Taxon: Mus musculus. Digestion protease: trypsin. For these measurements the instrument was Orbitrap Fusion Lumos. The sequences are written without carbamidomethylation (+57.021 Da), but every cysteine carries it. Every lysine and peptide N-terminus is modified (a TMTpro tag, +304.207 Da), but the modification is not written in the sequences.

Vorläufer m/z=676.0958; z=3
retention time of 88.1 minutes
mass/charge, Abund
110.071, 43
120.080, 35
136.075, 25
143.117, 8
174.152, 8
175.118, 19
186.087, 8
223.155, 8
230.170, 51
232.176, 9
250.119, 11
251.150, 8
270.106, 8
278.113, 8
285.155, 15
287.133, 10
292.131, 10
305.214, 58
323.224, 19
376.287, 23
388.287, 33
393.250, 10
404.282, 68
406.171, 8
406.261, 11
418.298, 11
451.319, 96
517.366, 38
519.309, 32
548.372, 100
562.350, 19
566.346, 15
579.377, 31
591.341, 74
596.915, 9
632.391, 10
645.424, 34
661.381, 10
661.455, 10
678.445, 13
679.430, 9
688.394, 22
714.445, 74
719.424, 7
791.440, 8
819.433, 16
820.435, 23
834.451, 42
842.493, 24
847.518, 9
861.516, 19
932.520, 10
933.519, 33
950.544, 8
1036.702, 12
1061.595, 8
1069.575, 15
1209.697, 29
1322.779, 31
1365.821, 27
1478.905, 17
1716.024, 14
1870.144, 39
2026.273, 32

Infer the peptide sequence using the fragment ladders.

The precursor at m/z 676.0958, charge 3+, has a neutral mass of 2025.266 Da.

Take water plus a proton (19.018) as the start and read the y series from the C-terminus:
y1 451.319: +432.301 = K(+304.21)
y2 548.372: +97.053 = P
y3 661.455: +113.083 = L/I
From the last y ion to the intact peptide (MH+): 1364.82 = residues not identified by this step

b-ion ladder, read starting at the N-terminus, from a single proton (1.007):
b1 404.282: +403.275 = V with the terminal +304.21
b2 519.309: +115.027 = D
b3 632.391: +113.082 = L/I
b4 719.424: +87.033 = S
b5 834.451: +115.027 = D
b6 933.519: +99.068 = V
b7 1365.821: +432.302 = K(+304.21)
b8 1478.905: +113.084 = L/I
From the final b ion to the full peptide (MH+, water subtracted): 529.36 = a gap, perhaps K(+304.21) + P

The matching sequence is VDISDVKIPK, which has a calculated mass of 2025.266 Da. Note that the steps do not separate L from I.

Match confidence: 99%
What each peak is:
- 548.372: y2
- 451.319: y1
- 404.282: b1
- 305.214: intact tag
- 834.451: b5
- 645.424: y6-18^2+
- 933.519: b6
- 519.309: b2
- 2026.273: prec
- 1365.821: b7
- 376.287: a1
- 1478.905: b8
- 661.455: y3
- 632.391: b3
- 596.915: y5^2+
- 719.424: b4
Probable second peptide in the scan: TGQPMIHIYLDK, charge 3, m/z 675.39; its peaks: y2 566.346, b3 591.341, y3 679.430, b4 688.394, b5 819.433, y4 842.493, b6 932.520, b7 1069.575